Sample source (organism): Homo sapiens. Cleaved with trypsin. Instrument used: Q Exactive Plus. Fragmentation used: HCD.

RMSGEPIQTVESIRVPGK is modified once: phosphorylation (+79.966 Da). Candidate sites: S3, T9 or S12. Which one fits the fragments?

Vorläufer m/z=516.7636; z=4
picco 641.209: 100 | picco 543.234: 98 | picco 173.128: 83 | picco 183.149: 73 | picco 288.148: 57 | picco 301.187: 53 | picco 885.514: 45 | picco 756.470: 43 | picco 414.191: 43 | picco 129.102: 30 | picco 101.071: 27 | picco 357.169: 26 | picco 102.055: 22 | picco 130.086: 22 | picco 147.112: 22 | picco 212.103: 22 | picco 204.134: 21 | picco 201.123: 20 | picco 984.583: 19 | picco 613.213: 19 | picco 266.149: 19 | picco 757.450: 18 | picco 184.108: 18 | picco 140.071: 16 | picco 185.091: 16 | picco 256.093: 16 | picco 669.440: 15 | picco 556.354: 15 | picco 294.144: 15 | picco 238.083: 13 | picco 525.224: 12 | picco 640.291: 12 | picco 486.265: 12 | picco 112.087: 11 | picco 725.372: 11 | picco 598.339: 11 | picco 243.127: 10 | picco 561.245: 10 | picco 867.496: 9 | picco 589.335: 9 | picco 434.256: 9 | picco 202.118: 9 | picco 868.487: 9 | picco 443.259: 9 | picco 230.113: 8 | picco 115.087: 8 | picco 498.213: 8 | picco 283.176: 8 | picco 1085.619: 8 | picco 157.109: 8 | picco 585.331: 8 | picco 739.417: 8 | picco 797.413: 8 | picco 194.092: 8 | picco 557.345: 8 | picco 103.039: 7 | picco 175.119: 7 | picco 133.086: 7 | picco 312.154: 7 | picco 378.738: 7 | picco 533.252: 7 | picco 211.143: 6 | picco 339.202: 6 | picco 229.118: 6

b_5 at 641.209 and y_10 at 1085.619 will fit S3 but will not fit T9. For b_5 at 641.209, y_7 at 756.470 and y_8 at 885.514, S3 gives a match and placement on S12 gives none. The location is S3: RMS[+79.9663]GEPIQTVESIRVPGK.

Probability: 99%
Annotated peaks: 101.07 [imm Q] | 102.06 [imm E] | 112.09 [imm R-NH3] | 129.10 [y_1-H2O] | 130.09 [y_1-NH3] | 147.11 [y_1] | 173.13 [internal TV-CO] | 183.15 [internal PI-CO] | 201.12 [internal TV] | 202.12 [internal QT-CO] | 204.13 [y_2] | 211.14 [internal PI] | 212.10 [internal QT-H2O] | 229.12 [internal VE] | 230.11 [internal QT] | 283.18 [y_3-H2O] | 288.15 [b_2] | 301.19 [y_3] | 339.20 [internal PIQ] | 357.17 [b_3-H3PO4] | 378.74 [y_7(2+)] | 414.19 [b_4-H3PO4] | 434.26 [y_8-H2O(2+)] | 443.26 [y_8(2+)] | 486.27 [internal ESIR] | 543.23 [b_5-H3PO4] | 556.35 [y_5] | 598.34 [y_11-H2O(2+)] | 613.21 [a_5] | 640.29 [b_6-H3PO4] | 641.21 [b_5] | 669.44 [y_6] | 756.47 [y_7] | 867.50 [y_8-H2O] | 868.49 [y_8-NH3] | 885.51 [y_8] | 984.58 [y_9] | 1085.62 [y_10]